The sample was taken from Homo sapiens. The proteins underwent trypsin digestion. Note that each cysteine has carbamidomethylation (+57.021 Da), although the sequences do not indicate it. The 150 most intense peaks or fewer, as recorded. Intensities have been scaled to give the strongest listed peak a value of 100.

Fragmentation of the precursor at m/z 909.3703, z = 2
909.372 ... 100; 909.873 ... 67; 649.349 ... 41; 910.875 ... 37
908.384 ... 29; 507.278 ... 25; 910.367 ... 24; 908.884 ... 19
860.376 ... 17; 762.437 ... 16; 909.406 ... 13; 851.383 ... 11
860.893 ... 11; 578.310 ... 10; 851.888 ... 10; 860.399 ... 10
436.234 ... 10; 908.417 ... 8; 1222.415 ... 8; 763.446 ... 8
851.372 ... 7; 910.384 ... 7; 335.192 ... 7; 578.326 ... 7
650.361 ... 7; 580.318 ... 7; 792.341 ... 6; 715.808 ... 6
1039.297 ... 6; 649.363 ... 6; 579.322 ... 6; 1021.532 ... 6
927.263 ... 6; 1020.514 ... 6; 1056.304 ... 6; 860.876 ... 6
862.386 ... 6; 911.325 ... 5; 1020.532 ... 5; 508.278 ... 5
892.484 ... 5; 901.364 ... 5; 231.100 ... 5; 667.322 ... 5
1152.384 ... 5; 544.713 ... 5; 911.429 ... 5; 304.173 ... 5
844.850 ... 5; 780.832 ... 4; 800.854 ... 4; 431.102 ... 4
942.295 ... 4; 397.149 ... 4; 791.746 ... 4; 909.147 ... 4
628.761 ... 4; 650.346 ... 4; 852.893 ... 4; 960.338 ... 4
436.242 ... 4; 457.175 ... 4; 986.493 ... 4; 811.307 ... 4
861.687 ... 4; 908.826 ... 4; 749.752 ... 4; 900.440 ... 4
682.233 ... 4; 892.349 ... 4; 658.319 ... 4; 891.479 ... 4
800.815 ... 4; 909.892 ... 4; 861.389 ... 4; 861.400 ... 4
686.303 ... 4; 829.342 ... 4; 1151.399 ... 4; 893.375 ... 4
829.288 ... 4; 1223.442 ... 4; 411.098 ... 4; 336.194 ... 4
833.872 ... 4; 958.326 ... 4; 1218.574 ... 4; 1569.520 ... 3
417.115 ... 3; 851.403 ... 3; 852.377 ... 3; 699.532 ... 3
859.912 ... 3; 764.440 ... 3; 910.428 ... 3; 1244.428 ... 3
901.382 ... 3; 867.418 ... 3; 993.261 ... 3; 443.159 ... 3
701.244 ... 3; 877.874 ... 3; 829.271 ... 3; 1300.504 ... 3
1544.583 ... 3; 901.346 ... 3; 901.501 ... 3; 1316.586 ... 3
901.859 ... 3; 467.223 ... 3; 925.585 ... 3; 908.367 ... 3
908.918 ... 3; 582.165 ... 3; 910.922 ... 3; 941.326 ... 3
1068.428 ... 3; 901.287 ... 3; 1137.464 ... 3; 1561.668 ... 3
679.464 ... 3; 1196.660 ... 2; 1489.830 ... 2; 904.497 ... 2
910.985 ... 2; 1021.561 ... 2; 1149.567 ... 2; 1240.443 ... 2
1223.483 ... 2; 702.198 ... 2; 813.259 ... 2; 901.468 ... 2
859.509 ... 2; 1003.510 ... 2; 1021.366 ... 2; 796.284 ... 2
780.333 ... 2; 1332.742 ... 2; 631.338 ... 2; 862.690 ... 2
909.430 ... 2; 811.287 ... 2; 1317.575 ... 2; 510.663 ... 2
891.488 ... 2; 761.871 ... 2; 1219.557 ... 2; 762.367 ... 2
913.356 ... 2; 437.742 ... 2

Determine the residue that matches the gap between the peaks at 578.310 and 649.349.
For a gap of 71.039, the match is alanine (A), with residue mass 71.037.

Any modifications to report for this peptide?
Yes, this peptide has phosphorylation on S5.

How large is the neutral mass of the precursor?
First m/z − 1.00728, then × 2: 1816.726 Da.

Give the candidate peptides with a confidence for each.
EEENS[Phospho]EEELAAATTSK - 99%

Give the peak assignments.
335.192 is y3 +TSK; 436.242 is y4 +T; 507.278 is y5 +A; 578.310 is y6 +A; 649.349 is y7 +A; 762.437 is y8 +L; 891.479 is y9 +E; 1020.514 is y10 +E; 1149.567 is y11 +E; 715.808 is y13^2 +NS[Phospho]; 780.333 is y14^2 +E; 844.850 is y15^2 +E; 927.263 is b7; 1056.304 is b8 +E; 1240.443 is b10 +LA; 631.338 is y7-H2O; 1218.574 is y12-H3PO4; 829.288 is b7-H3PO4; 958.326 is b8-H3PO4; 1222.415 is b10-H2O; 231.100 is a2; 860.376 is precursor-H3PO4^2; 909.372 is precursor^2; 336.194 is y3 iso1; 508.278 is y5 iso1; 650.346 is y7 iso1; 763.446 is y8 iso1; 860.876 is precursor-H3PO4^2 iso1; 909.873 is precursor^2 iso1; 910.367 is precursor^2 iso2; 910.875 is precursor^2 iso3

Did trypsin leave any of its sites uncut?
No site was missed.

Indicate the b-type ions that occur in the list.
b7, b8 and b10.